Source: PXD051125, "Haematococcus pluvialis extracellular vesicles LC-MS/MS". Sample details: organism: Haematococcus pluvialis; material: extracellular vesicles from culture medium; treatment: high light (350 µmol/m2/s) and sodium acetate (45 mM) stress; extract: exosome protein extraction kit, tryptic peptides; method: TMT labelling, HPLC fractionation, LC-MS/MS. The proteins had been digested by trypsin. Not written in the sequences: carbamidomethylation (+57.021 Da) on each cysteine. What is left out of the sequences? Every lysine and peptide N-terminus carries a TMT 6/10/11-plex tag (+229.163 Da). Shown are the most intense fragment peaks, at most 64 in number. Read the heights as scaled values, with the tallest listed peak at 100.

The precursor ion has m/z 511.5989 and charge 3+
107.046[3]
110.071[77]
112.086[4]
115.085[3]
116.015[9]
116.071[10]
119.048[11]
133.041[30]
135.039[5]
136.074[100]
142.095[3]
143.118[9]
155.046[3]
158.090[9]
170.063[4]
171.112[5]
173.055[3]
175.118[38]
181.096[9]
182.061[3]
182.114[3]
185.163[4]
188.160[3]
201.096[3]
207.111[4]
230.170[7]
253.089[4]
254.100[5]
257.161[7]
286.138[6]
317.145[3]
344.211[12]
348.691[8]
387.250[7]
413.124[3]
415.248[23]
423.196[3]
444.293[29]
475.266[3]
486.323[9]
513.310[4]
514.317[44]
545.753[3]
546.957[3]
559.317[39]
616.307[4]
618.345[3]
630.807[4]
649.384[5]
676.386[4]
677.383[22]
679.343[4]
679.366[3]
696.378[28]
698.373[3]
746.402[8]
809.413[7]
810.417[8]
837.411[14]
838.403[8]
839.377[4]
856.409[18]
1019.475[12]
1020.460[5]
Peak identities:
| m/z | ion |
|---|---|
| 136.074 | immonium Y |
| 110.071 | immonium H |
| 514.317 | b3 |
| 559.317 | y5 |
| 175.118 | y1 |
| 133.041 | immonium C(cam) |
| 444.293 | y4 |
| 696.378 | y6 |
| 415.248 | b2 |
| 677.383 | b4 |
| 856.409 | y7 |
| 837.411 | b5 |
| 344.211 | b1 |
| 1019.475 | y8 |
| 143.118 | internal AV-28 |
| 158.090 | y1-17 |
| 486.323 | a3 |
| 838.403 | y7-18 |
| 348.691 | y6^2 |
| 809.413 | a5 |
| 230.170 | cleaved tag |
| 257.161 | y2-17 |
| 387.250 | a2 |
| 286.138 | internal DGL |
| 649.384 | a4 |
| 171.112 | internal AV |
| 112.086 | immonium R-17 |
| 679.343 | y6-17 |
| 839.377 | y7-17 |
| 173.055 | internal DG |
| 413.124 | internal CHD |
| 423.196 | internal HDGL |
ID: NAVYCHDGLVR
Confidence: 99%
Modifications: only the fixed ones | Chemical formula: C63[13C]4H106N19[15N]O19S | Calculated mass: 1531.7768 Da | Error: -1.3 ppm | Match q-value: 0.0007 | Precursor neutral mass: 1531.775 Da